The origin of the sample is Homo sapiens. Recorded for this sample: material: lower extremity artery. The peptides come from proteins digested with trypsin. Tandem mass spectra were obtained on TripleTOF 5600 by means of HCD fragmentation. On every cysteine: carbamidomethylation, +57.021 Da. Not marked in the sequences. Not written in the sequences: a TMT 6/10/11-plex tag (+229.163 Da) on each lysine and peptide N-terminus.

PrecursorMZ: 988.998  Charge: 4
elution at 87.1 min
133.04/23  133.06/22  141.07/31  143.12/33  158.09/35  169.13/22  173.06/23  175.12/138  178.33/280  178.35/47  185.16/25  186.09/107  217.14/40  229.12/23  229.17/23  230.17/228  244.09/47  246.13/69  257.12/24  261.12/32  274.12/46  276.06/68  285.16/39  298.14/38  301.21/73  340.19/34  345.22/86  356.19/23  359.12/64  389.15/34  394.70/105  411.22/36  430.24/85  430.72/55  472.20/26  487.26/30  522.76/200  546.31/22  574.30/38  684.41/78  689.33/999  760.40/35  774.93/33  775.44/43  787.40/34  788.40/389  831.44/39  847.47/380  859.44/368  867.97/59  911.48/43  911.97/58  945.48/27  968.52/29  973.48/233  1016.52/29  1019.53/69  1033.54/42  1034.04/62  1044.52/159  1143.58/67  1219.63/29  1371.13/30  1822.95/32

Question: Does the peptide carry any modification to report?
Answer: None.

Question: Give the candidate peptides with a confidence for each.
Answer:
#1 AEGSDVANAVLDGADCIMLSGETAKGDYPLEAVR	very high

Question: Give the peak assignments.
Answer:
imm. C(cam): 133.04
y1-NH3: 158.09
internal DG: 173.06
y1: 175.12
internal AN: 186.09
internal LD: 229.12
whole tag: 230.17
internal DGA: 244.09
internal CI-CO: 246.13
internal ANA: 257.12
internal CI: 274.12
internal DC: 276.06
internal VAN: 285.16
b1: 301.21
internal PLE: 340.19
y3: 345.22
internal VANA: 356.19
internal DGAD: 359.12
internal DCI: 389.15
internal PLEA: 411.22
a4: 546.31
b4: 574.30
y6: 684.41
b5: 689.33
a6: 760.40
y12^2: 774.93
y12^2 iso1: 775.44
b6: 788.40
a7: 831.44
y7: 847.47
b7: 859.44
y14^2: 867.97
y15^2: 911.48
y15^2 iso1: 911.97
a8: 945.48
b8: 973.48
a9: 1016.52
y17^2: 1033.54
y17^2 iso1: 1034.04
b9: 1044.52
b10: 1143.58

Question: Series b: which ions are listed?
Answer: b1, b4, b5, b6, b7, b8, b9 and b10.